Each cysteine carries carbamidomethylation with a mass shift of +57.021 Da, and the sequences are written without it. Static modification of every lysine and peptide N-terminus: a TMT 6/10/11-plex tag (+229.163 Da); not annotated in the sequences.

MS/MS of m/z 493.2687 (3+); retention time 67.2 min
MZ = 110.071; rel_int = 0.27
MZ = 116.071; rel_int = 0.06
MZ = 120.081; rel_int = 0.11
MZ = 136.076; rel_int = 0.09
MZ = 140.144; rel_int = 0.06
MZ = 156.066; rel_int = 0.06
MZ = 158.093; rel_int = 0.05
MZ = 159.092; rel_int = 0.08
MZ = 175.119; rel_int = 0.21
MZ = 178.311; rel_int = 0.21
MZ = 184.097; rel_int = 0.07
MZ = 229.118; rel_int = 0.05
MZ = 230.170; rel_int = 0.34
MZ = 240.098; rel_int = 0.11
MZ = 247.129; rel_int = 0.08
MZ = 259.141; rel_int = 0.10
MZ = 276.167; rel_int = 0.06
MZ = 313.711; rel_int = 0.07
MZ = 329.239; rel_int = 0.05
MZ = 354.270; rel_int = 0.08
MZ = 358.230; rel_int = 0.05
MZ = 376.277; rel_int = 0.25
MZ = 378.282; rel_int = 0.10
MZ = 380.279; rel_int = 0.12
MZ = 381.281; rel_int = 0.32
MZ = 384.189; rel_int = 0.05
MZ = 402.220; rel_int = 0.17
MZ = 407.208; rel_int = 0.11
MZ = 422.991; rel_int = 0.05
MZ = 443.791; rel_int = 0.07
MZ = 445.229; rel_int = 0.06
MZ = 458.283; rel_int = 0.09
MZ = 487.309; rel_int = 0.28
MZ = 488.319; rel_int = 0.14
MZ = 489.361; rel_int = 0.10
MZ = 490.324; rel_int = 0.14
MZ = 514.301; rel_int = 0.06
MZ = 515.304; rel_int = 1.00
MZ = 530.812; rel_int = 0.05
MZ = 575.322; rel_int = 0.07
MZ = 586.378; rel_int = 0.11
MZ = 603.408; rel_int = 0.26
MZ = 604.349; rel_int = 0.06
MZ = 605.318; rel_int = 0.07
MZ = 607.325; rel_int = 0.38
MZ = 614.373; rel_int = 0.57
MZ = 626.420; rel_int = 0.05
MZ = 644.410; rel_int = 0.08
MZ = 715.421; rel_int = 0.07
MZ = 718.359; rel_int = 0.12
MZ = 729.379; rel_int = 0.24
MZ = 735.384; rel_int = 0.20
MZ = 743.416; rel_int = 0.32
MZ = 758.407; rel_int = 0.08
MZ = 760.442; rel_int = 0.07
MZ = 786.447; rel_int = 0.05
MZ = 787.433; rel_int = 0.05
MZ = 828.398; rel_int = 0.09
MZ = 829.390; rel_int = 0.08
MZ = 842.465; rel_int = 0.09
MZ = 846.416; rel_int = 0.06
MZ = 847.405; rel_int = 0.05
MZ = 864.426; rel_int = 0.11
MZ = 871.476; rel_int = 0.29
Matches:
  DGLVEQISMTR (prob. 99%)
Calculated monoisotopic mass: 1476.7809 Da
Error: +2.3 ppm
Share of listed intensity explained: 52%
Bond coverage: 8 of 10
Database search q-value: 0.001
Precursor neutral mass: 1476.784 Da
Peak labels: 158.093: y1-NH3 | 175.119: y1 | 229.118: int VE | 230.170: cleaved tag | 259.141: y2-NH3 | 276.167: y2 | 402.220: b2 | 407.208: y3 | 487.309: a3 | 515.304: b3 | 586.378: a4 | 607.325: y5 | 614.373: b4 | 715.421: a5 | 718.359: y6-NH3 | 735.384: y6 | 743.416: b5 | 846.416: y7-H2O | 847.405: y7-NH3 | 864.426: y7 | 871.476: b6

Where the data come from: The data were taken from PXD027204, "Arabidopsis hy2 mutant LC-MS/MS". Derived from Arabidopsis thaliana. Sample conditions: strain: Col-4; material: seedlings; genotype: wild type; medium: half-strength Murashige and Skoog, 1% sucrose, agar; fraction: 5. Protein cleavage by trypsin. How were the spectra acquired? On Orbitrap Fusion Lumos, using HCD.